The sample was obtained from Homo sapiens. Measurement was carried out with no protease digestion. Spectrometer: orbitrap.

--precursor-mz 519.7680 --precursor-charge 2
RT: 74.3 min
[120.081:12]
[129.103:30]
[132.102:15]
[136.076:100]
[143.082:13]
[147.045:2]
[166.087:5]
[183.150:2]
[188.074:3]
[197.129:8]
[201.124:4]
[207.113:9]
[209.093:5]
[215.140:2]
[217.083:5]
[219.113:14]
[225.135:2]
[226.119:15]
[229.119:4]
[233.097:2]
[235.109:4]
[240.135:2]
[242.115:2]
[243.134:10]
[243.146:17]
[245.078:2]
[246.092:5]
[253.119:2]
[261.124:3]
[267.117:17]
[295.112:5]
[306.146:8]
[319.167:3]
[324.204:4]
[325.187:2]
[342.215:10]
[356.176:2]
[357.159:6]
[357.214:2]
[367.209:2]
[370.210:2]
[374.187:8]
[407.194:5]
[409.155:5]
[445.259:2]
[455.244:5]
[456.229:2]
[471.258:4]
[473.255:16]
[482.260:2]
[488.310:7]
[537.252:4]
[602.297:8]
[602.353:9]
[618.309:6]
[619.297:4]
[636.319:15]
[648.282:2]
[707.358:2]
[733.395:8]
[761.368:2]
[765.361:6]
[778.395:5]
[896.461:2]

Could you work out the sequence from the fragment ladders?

Neutral mass 1037.521 Da (precursor m/z 519.7680, 2+).

y series (read from the C-terminus; start 19.018, water plus a proton):
y1 132.102: +113.084 = L/I
y ion 488.310: +356.208 = a gap, left open
y ion 602.353: +114.043 = N
y ion 733.395: +131.042 = M
y ion 896.461: +163.066 = Y
The gap from the last y ion to the whole peptide (MH+) is 142.07, which corresponds to possibly A + A

From the N-terminus, the b series, with one proton (1.007) as its origin:
b2 143.082: +142.075 = possibly A + A
b3 306.146: +163.064 = Y
b ion 778.395: +472.249 = a gap, left open
Delta (MH+ - H2O - last b): 242.12 = a gap (could be E + L/I, or K + N, in either order)

Given the precursor mass, the b ion at 778.395 and the y ion at 488.310 break bonds that are 227.17 apart: a gap (could be K + V, in either order)
Given the precursor mass, the b ion at 778.395 and the y ion at 132.102 break bonds that are 129.04 apart: E

The steps fix (142.075 Da)YMN(227.17 Da)EL, where a mass stands for residues that they leave open. L is written for L/I.

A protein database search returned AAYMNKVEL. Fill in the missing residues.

AA weighs 142.074, for the gap of 142.075.
KV weighs 227.163, for the gap of 227.17.
The whole peptide comes to 1037.522 Da, against 1037.521 measured.

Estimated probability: 99%
Fragment assignments: y1 (132.102), Imm-Y (136.076), b2 (143.082), y2-H2O (243.134), b3 (306.146), internal-NKV (342.215), internal-KVE (357.214), internal-MNK (374.187), internal-YMN (409.155), internal-NKVE (471.258), internal-MNKV (473.255), y4 (488.310), internal-YMNK (537.252), y5 (602.353), y6 (733.395), b7-NH3 (761.368), b7 (778.395), y7 (896.461)